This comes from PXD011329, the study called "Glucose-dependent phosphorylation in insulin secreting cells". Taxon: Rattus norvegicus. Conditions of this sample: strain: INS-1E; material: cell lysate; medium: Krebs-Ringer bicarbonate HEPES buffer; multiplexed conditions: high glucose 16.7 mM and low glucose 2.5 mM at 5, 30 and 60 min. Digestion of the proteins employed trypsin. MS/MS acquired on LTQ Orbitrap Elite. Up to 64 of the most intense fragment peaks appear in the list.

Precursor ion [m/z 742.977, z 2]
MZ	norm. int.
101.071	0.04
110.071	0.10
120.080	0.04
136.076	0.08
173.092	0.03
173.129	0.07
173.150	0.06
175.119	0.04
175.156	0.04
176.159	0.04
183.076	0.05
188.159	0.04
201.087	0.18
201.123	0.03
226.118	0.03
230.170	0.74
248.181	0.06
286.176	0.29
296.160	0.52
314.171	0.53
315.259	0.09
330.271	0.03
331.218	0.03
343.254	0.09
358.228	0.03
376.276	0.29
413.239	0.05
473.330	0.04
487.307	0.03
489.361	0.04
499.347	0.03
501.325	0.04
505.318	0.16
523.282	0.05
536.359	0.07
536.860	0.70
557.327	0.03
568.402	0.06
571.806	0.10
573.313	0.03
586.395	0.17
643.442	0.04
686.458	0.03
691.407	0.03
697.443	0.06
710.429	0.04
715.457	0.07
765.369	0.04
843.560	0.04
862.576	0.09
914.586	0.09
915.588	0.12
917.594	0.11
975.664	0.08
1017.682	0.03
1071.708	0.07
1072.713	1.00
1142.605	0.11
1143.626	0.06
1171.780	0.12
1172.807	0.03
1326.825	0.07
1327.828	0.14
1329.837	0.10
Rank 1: [+42.0106]-ASIVPLK[+229.1629]EK[+229.1629] (99%)
Formula: C63[13C]8H123N13[15N]2O18 | Share of listed intensity explained: 68% | Cleavages seen: 8 of 8 | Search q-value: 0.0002 | Residues whose order the peaks leave open: none
Labelled peaks: a2 173.092 | int SI-CO 173.129 | b2-H2O 183.076 | b2 201.087 | int SI 201.123 | whole tag 230.170 | a3 286.176 | b3-H2O 296.160 | b3 314.171 | y1 376.276 | b4 413.239 | y2-H2O 487.307 | y2 505.318 | y5^2 536.860 | int PLK[+229.1629] 568.402 | y6^2 586.395 | y8^2 686.458 | int PLK[+229.1629]E 697.443 | y3 862.576 | y4 975.664 | y5 1072.713 | y6 1171.780